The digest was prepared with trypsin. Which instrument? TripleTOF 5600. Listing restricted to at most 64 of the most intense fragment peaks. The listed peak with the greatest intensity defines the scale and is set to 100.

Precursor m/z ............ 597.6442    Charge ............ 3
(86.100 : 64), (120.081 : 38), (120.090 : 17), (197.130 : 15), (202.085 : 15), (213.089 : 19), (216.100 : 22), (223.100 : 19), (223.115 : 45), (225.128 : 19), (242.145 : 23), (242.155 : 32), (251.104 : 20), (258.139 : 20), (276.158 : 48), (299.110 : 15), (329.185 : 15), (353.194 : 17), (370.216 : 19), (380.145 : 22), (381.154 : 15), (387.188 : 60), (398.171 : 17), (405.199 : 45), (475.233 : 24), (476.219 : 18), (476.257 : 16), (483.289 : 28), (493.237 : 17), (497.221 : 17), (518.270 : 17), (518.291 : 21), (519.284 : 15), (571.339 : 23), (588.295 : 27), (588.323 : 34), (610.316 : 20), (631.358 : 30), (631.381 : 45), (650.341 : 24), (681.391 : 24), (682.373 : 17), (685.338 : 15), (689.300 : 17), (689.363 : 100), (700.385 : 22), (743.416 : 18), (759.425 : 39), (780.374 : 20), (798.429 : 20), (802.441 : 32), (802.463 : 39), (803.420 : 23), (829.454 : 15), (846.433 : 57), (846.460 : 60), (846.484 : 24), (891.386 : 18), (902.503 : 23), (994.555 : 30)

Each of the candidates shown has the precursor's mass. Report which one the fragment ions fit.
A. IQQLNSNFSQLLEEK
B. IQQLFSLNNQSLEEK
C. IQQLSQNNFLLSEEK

IQQLNSNFSQLLEEK, candidate A.

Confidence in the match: 90%
Annotated peaks:
  276.158 y2 +EK
  405.199 y3 +E
  518.291 y4 +L
  631.358 y5 +L
  759.425 y6 +Q
  846.460 y7 +S
  242.145 b2 +IQ
  483.289 b4 +QL
  387.188 y3-H2O
  225.128 b2-NH3
  329.185 internal SQL
  120.081 F immonium